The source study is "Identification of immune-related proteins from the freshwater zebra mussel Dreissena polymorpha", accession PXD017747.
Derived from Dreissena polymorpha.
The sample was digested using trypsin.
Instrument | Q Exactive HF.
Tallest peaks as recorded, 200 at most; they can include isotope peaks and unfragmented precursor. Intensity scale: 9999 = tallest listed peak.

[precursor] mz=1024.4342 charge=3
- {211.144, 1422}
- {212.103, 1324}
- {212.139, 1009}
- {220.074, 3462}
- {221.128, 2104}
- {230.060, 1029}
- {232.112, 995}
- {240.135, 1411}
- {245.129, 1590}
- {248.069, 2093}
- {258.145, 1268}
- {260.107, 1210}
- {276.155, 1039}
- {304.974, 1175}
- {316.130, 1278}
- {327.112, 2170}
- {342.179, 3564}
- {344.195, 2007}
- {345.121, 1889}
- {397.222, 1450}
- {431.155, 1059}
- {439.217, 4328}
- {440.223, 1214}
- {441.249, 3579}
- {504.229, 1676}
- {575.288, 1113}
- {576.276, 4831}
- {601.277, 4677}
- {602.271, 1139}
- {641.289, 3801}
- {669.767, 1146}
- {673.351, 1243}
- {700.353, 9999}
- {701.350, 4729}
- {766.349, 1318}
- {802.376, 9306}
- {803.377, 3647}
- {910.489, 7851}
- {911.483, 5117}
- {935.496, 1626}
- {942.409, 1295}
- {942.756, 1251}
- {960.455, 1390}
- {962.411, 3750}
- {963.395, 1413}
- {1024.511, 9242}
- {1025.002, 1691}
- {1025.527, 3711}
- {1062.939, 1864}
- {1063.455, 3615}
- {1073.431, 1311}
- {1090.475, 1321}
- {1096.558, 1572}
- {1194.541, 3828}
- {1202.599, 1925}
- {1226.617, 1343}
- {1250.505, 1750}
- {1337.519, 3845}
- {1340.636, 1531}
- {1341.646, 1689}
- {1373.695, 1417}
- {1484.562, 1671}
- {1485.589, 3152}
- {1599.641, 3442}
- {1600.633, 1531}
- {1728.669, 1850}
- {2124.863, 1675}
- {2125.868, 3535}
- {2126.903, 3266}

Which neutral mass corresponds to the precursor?
First m/z − 1.00728, then × 3: 3070.281 Da.

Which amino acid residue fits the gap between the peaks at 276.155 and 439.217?
The residue mass of tyrosine (Y) is 163.063, which matches the gap of 163.062.

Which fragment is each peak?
{"276.155": "y2 +EK", "439.217": "y3 +Y", "576.276": "y4 +H", "802.376": "y6 +PE", "962.411": "y7 +C(cam)", "1090.475": "y8 +Q", "1250.505": "y9 +C(cam)", "1337.519": "y10 +S", "1484.562": "y11 +F", "1599.641": "y12 +D", "1728.669": "y13 +E", "2124.863": "y16 +PLW", "1062.939": "y16^2+", "248.069": "b2 +C(cam)S", "345.121": "b3 +P", "258.145": "y2-18", "1073.431": "y8-17", "230.060": "b2-18", "327.112": "b3-18", "220.074": "a2", "342.179": "int(PPF)", "344.195": "int(PFV)", "397.222": "int(PLW)", "431.155": "int(WED)", "441.249": "int(PPFV)", "504.229": "int(PFVC(cam))", "601.277": "int(PPFVC(cam))", "641.289": "int(PLWED)", "700.353": "int(PPFVC(cam)V)", "440.223": "y3 iso1", "701.350": "int(PPFVC(cam)V) iso1", "803.377": "y6 iso1", "1600.633": "y12 iso1", "2125.868": "y16 iso1"}

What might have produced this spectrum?
  C(cam)SPPFVC(cam)VPLWEDFSC(cam)QC(cam)PEHYEK - near certain

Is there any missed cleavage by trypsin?
No, none.

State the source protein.
Cadherin (DPMN_007529, A0A9D4MXI7), residues 2604 to 2627.

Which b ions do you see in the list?
b2 and b3.